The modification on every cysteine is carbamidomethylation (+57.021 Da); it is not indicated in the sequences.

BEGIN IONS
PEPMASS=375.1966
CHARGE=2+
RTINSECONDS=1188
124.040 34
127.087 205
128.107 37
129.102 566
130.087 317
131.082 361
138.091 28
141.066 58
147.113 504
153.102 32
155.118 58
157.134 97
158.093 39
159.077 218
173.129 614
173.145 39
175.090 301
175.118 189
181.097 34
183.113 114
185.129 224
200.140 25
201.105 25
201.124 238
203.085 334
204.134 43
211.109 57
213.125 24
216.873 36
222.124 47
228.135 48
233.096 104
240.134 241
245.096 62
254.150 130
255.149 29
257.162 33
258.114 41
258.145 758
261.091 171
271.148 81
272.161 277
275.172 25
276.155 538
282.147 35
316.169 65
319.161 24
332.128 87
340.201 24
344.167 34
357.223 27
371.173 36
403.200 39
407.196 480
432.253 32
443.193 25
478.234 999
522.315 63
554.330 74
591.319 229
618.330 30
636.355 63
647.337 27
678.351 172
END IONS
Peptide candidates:
#1 ASIAMEK (prob. 99%)
Modified residues: none | Molecular formula: C31H56N8O11S | Theoretical neutral mass: 748.3789 Da | Intensity explained: 80% | Protein match: Large ribosomal subunit protein uL23 (rplW, B4F1I6) | Location: 20-26 | Precursor neutral mass: 748.379 Da | Order not shown by the fragments: none
Ions assigned: {"y1 +K": 147.113, "y2 +E": 276.155, "y3 +M": 407.196, "y4 +A": 478.234, "y5 +I": 591.319, "y6 +S": 678.351, "b2 +AS": 159.077, "b3 +I": 272.161, "y1-H2O": 129.102, "y1-NH3": 130.087, "y2-H2O": 258.145, "b2-H2O": 141.066, "b3-H2O": 254.150, "a2": 131.082, "internal IA-CO": 157.134, "internal SI-CO": 173.129, "internal AM-CO": 175.090, "internal SI-H2O": 183.113, "internal IA": 185.129, "internal SI": 201.124, "internal AM": 203.085, "internal ME-CO": 233.096, "internal ME": 261.091, "internal IAM": 316.169, "internal AME": 332.128, "internal SIAM": 403.200}

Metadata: The study's record names Candida albicans and Proteus mirabilis HI4320. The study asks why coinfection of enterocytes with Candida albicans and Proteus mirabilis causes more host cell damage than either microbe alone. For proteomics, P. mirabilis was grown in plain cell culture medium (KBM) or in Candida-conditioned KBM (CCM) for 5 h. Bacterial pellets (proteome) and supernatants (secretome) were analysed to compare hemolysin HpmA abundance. Experimental condition: strain: HI4320; medium: KBM cell culture medium; treatment: none (unconditioned medium); time: 5 h. The proteins had been digested by trypsin. Measured on Q Exactive HF.